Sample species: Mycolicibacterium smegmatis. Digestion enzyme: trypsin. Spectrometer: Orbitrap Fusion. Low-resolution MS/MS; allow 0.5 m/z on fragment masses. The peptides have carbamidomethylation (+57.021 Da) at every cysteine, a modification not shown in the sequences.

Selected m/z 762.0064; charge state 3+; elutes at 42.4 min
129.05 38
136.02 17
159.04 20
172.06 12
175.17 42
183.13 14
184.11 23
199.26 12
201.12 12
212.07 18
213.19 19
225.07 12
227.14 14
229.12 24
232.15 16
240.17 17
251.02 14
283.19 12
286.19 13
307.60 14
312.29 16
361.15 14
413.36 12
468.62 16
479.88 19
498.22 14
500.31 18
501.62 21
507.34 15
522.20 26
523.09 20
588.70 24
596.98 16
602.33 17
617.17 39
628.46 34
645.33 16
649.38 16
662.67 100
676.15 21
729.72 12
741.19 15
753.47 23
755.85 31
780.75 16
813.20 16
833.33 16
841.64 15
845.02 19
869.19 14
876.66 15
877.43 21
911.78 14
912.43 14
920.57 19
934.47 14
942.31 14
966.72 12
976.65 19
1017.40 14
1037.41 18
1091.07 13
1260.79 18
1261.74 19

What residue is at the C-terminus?
Arginine, symbol R.

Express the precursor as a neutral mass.
With 1.00728 as the proton mass, (m/z − 1.00728) × 3 = 2282.997 Da.

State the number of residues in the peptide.
20 residues.

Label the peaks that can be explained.
- 175.17: y1
- 500.31: y4
- 602.33: y9++
- 1260.79: y10
- 755.85: y12++
- 813.20: y13++
- 841.64: y14++
- 920.57: y16++
- 229.12: b2
- 212.07: b2-NH3
- 201.12: a2
- 136.02: Y immonium

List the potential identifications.
NNTDSAGNSYGCHENYLIVR 99%